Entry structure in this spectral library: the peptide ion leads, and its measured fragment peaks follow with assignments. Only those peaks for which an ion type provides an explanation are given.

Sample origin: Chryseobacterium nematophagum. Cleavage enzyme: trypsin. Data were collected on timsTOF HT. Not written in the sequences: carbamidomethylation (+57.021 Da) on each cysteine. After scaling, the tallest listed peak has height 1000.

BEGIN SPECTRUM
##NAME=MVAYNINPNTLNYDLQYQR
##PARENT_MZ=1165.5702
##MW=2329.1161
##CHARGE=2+
303.177 15 y2
349.152 14 AYN internal
437.220 11 a4
462.237 15 AYNI internal
465.222 16 b4
466.242 40 y3
562.236 20 b5-17
579.261 58 b5
594.294 34 y4
664.347 19 a6
675.315 27 b6-17
692.340 144 b6
707.387 20 y5
778.393 16 a7
789.364 41 b7-17
806.389 179 b7
819.891 18 y13^2+
822.408 44 y6
933.465 16 y15^2+
985.480 31 y7
1099.518 70 y8
1212.606 18 y9
1231.620 16 b11
1524.742 90 y12
1638.780 31 y13
2029.000 46 y16
2100.017 59 y17
2330.129 1000 p
END SPECTRUM
Estimated probability: 0.99